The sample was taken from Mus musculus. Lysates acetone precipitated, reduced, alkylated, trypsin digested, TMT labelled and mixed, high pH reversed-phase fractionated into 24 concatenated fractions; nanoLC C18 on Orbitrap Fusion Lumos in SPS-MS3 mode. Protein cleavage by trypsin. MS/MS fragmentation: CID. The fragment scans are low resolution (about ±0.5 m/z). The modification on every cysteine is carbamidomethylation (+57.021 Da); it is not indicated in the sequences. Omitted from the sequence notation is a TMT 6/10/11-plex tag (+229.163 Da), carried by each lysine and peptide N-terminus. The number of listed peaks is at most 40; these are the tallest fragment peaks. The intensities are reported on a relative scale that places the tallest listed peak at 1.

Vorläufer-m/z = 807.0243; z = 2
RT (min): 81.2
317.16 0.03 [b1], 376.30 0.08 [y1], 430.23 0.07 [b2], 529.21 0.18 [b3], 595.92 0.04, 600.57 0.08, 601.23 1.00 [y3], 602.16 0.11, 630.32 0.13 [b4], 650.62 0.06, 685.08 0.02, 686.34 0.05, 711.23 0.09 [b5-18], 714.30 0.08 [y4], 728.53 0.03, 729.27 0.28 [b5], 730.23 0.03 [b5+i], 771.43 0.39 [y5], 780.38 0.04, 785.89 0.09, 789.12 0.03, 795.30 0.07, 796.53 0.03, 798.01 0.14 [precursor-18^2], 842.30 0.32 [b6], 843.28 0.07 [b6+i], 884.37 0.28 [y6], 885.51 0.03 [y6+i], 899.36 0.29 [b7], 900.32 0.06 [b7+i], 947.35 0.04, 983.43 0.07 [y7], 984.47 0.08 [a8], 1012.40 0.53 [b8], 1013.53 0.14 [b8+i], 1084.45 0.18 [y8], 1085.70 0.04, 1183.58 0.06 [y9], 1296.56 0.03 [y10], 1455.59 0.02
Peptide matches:
  SLVTVLGIPQK | 0.99
Elemental formula: C69[13C]8H135N15[15N]2O19; Bond coverage: 9 of 10; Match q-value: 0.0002; Protein match: Cell adhesion molecule 3 (Cadm3, Q99N28); Location: 120-130; Organism: Mus musculus; Precursor neutral mass: 1612.034 Da